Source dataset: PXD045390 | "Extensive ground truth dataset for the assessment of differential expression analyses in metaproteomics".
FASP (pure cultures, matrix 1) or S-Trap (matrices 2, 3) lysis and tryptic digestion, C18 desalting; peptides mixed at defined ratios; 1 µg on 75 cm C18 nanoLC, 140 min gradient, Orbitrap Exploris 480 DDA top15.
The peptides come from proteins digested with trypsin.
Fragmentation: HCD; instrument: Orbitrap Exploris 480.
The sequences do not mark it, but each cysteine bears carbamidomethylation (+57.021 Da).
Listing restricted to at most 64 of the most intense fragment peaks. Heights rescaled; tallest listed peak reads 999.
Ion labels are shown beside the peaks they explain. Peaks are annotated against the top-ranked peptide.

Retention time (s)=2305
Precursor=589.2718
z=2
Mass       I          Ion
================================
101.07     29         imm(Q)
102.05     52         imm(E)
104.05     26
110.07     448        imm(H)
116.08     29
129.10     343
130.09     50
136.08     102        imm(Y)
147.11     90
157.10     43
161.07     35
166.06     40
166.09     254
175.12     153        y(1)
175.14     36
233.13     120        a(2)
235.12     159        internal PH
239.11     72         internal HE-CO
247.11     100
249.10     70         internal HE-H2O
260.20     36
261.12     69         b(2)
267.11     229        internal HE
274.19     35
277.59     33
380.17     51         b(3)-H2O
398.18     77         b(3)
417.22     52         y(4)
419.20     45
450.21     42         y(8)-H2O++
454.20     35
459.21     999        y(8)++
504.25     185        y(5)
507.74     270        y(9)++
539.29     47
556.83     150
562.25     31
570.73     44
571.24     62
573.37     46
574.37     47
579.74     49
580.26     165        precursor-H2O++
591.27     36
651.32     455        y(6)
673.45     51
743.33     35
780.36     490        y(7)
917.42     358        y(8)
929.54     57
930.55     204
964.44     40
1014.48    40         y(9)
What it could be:
* YPHEFSGGQR: 99%
Elemental formula: C52H72N16O16 | Theoretical neutral mass: 1176.5312 Da | Bonds covered: 7 of 9